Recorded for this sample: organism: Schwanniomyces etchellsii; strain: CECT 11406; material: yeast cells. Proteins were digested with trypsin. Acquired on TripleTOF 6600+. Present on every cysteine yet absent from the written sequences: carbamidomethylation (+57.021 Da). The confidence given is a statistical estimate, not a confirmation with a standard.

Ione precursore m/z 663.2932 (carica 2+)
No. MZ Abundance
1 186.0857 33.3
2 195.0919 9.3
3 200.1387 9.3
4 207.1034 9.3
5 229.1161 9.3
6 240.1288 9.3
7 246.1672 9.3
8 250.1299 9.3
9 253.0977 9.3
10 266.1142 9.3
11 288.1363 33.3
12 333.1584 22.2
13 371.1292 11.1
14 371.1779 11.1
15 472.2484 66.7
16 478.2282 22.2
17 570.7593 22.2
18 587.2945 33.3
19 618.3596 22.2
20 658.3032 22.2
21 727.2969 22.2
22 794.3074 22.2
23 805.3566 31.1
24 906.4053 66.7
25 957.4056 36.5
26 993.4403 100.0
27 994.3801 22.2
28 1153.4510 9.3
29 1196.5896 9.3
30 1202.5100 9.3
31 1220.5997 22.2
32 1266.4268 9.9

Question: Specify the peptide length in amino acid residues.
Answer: A total of 12 residues.

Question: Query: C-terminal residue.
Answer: R, arginine.

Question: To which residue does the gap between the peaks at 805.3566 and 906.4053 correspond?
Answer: Between the peaks lies a gap of 101.0487, matching threonine (T), for which the residue mass is 101.0477.

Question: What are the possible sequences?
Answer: ANFSTM(ox)ADPEAR - firm, 99%

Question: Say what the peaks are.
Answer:
y9 993.4403
y4 472.2484
y8 906.4053
b2 186.0857
y7 805.3566
b3 333.1584
y10^2 570.7593